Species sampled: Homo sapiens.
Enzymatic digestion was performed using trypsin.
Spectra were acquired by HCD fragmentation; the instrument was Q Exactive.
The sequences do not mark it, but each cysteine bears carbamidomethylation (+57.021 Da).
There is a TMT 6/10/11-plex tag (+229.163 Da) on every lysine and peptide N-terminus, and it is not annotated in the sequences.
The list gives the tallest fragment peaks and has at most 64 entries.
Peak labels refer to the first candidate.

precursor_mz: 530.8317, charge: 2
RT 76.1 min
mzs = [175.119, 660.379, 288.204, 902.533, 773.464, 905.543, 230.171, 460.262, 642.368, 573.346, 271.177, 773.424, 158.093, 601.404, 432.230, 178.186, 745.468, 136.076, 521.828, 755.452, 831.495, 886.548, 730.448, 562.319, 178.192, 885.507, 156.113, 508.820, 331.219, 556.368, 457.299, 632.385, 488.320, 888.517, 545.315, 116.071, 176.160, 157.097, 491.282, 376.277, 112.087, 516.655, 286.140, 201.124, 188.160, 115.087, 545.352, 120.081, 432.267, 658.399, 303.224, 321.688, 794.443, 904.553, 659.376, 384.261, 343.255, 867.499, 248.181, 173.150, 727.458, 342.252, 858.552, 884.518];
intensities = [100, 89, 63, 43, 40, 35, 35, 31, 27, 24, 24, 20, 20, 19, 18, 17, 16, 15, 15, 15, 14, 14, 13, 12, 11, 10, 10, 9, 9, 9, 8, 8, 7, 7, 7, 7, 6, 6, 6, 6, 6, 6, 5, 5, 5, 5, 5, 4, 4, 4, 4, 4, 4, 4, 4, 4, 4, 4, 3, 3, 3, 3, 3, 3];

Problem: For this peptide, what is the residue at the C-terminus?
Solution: Arginine (R).

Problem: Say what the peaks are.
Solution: 175.119 y1 +R, 288.204 y2 +L, 488.320 y4 +SL, 601.404 y5 +L, 730.448 y6 +E, 331.219 b1 +T, 460.262 b2 +E, 573.346 b3 +L, 660.379 b4 +S, 773.464 b5 +L, 886.548 b6 +L, 158.093 y1-17, 271.177 y2-17, 384.261 y3-17, 642.368 b4-18, 755.452 b5-18, 303.224 a1, 432.267 a2, 545.352 a3, 632.385 a4, 745.468 a5, 858.552 a6, 521.828 prec-18^2, 201.124 int(LS), 112.087 immonium R-17, 230.171 whole tag

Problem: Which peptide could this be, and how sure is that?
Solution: TELSLLR
Assignment confidence: very strong

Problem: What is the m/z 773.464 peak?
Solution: Identity of m/z 773.464: b5 - the first 5 residues (TELSL), charge 1+.

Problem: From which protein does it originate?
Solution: Transmembrane anterior posterior transformation protein 1 homolog (TAPT1, Q6NXT6), residues 66 to 72.